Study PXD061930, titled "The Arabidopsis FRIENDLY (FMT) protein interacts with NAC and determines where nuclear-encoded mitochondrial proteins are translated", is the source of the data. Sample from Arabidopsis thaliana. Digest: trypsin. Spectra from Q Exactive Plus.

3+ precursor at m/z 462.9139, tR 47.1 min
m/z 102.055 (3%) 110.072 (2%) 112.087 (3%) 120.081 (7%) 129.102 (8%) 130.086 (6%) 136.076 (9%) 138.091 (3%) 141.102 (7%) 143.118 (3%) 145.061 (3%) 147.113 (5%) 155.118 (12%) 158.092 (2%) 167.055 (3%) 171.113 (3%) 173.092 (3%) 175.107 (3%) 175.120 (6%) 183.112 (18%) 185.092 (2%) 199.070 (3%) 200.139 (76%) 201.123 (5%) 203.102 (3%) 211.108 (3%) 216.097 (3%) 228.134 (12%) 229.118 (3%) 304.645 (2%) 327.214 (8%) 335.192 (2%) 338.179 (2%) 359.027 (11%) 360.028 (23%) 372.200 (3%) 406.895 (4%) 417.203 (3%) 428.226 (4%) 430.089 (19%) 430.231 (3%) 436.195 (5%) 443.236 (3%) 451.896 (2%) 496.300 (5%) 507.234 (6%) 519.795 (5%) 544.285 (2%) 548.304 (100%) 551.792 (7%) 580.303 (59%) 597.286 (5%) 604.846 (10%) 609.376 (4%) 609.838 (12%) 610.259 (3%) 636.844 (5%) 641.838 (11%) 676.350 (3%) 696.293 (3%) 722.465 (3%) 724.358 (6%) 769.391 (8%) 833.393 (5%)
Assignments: y11-CH4SO++ 548.304, a2 200.139, y11++ 580.303, b2 228.134, y12-CH4SO++ 604.846, y8-CH4SO 769.391, internal-GLR 327.214, y10++ 551.792, y1 175.120, y4 507.234, y8 833.393, y10-CH4SO++ 519.795, y12++ 636.844, y3 436.195, y3-CH4SO 372.200, y4-CH4SO 443.236, imm. R-NH3 112.087, b2-NH3 211.108, y8++ 417.203, y1-NH3 158.092, y5-CH4SO 544.285, y5++ 304.645
Peptide: NLGLRPGATANM[Oxidation]R
Confidence: 0.99
Mods: oxidation on M12
Monoisotopic mass: 1385.7198 Da
Precursor error: +0.1 ppm
Explained intensity: 58%
Cleavages seen: 8 of 12
Neutral mass: 1385.720 Da
Residues whose order the peaks leave open: L4-R5, P6-A8, N11-M12